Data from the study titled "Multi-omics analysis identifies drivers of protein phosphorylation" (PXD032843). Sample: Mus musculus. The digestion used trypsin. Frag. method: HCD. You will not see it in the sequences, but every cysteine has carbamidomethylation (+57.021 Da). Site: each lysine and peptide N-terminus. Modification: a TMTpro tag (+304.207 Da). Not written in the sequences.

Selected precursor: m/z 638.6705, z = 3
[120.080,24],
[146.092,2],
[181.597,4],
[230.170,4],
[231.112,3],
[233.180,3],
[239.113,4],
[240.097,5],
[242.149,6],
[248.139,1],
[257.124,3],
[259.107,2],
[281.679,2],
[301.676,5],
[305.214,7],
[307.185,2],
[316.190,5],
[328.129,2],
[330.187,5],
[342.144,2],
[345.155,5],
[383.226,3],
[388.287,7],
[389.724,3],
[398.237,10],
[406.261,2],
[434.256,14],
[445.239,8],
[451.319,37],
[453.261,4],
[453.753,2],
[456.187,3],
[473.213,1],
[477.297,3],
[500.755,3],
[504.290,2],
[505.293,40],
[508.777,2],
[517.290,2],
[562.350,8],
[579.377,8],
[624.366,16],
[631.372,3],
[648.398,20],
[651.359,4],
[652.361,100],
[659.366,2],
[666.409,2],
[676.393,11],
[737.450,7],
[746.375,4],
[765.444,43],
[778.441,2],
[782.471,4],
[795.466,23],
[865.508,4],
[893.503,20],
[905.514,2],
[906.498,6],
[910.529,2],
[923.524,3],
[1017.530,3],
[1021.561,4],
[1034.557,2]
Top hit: EAFLQQFS[Phospho]QK
Assignment confidence: 0.99
Explained intensity: 75%
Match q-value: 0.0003
Taxon: Mus musculus
Residues the ladder does not order: none
Peak assignments:
[120.080,24] (F immonium),
[146.092,2] (unknown),
[181.597,4] (unknown),
[230.170,4] (unknown),
[231.112,3] (unknown),
[233.180,3] (unknown),
[239.113,4] (unknown),
[240.097,5] (unknown),
[242.149,6] (internal-LQ),
[248.139,1] (unknown),
[257.124,3] (internal-QQ),
[259.107,2] (unknown),
[281.679,2] (y2-NH3++),
[301.676,5] (unknown),
[305.214,7] (tag ion),
[307.185,2] (unknown),
[316.190,5] (unknown),
[328.129,2] (unknown),
[330.187,5] (unknown),
[342.144,2] (unknown),
[345.155,5] (unknown),
[383.226,3] (unknown),
[388.287,7] (unknown),
[389.724,3] (unknown),
[398.237,10] (y4-H3PO4++),
[406.261,2] (a1),
[434.256,14] (b1),
[445.239,8] (unknown),
[451.319,37] (y1),
[453.261,4] (unknown),
[453.753,2] (unknown),
[456.187,3] (unknown),
[473.213,1] (unknown),
[477.297,3] (a2),
[500.755,3] (unknown),
[504.290,2] (unknown),
[505.293,40] (b2),
[508.777,2] (unknown),
[517.290,2] (unknown),
[562.350,8] (y2-NH3),
[579.377,8] (y2),
[624.366,16] (a3),
[631.372,3] (unknown),
[648.398,20] (y3-H3PO4),
[651.359,4] (unknown),
[652.361,100] (b3),
[659.366,2] (unknown),
[666.409,2] (unknown),
[676.393,11] (unknown),
[737.450,7] (a4),
[746.375,4] (y3),
[765.444,43] (b4),
[778.441,2] (unknown),
[782.471,4] (unknown),
[795.466,23] (y4-H3PO4),
[865.508,4] (a5),
[893.503,20] (b5),
[905.514,2] (unknown),
[906.498,6] (unknown),
[910.529,2] (unknown),
[923.524,3] (y5-H3PO4),
[1017.530,3] (unknown),
[1021.561,4] (b6),
[1034.557,2] (unknown)